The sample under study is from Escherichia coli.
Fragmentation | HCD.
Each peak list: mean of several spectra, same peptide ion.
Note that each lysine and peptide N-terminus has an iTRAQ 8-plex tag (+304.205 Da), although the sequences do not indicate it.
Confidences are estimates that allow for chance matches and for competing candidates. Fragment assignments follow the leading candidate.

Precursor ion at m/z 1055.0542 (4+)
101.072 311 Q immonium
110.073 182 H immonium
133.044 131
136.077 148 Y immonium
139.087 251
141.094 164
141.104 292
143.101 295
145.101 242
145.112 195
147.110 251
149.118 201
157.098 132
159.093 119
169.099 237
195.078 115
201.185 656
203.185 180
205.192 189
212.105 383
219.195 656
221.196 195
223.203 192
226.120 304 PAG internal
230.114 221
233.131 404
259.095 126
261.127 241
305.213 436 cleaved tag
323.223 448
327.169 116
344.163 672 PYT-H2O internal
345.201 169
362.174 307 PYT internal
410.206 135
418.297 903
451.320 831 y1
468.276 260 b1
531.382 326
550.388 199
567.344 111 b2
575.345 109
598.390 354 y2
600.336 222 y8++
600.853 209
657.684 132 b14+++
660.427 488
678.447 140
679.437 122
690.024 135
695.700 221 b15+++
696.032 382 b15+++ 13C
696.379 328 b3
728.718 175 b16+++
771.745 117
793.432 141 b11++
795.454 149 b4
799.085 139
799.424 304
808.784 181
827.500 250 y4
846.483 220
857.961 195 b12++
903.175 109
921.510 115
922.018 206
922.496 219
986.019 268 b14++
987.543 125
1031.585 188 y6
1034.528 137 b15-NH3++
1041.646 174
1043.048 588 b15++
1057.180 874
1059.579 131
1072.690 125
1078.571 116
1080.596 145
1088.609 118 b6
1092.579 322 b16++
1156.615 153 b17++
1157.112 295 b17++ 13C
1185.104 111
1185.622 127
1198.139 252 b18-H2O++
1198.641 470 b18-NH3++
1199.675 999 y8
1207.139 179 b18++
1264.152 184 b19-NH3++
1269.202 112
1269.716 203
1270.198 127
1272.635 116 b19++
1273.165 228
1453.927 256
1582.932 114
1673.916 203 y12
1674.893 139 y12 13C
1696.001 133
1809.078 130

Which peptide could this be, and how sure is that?
YVEVHRPLSAEEQQNVQTMPYTLPAGFTQFK
Match probability: 99%
Also possible: none close